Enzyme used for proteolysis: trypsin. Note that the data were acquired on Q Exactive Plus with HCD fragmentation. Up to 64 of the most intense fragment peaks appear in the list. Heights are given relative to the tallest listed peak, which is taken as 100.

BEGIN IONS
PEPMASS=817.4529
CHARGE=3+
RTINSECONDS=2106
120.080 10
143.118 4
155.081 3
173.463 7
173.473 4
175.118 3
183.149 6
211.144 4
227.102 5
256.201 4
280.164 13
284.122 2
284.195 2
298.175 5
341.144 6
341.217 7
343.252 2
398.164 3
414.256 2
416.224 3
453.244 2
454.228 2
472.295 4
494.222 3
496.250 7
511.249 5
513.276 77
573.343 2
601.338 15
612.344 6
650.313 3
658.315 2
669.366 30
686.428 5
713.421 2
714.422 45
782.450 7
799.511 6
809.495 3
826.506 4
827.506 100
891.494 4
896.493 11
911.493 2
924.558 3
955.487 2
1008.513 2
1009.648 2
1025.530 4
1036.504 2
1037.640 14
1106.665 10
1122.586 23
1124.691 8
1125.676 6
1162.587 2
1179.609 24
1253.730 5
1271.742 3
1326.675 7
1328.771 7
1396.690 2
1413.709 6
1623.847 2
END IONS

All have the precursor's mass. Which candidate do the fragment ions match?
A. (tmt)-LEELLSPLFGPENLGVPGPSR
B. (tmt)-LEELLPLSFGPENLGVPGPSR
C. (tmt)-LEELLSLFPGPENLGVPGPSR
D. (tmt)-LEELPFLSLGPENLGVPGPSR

B fits best.

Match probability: 99%
Assigned peaks: 120.080 = imm(F), 155.081 = internal-GP, 175.118 = y1, 183.149 = internal-LP-CO, 211.144 = internal-LP, 227.102 = internal-PE, 280.164 = internal-PLS-H2O, 284.122 = internal-GPE, 298.175 = internal-PLS, 341.144 = internal-PEN, 343.252 = b1, 398.164 = internal-GPEN, 416.224 = y4, 454.228 = internal-PENL, 472.295 = b2, 496.250 = y5-NH3, 511.249 = internal-PENLG, 513.276 = y5, 573.343 = a3, 601.338 = b3, 612.344 = y6, 669.366 = y7, 686.428 = a4, 714.422 = b4, 782.450 = y8, 799.511 = a5, 809.495 = b5-H2O, 827.506 = b5, 896.493 = y9, 924.558 = b6, 1008.513 = y10-NH3, 1009.648 = a7, 1025.530 = y10, 1037.640 = b7, 1106.665 = b8-H2O, 1122.586 = y11, 1162.587 = y12-NH3, 1179.609 = y12, 1253.730 = b9-H2O, 1271.742 = b9, 1326.675 = y13, 1328.771 = b10, 1396.690 = y14-NH3, 1413.709 = y14, 1623.847 = y16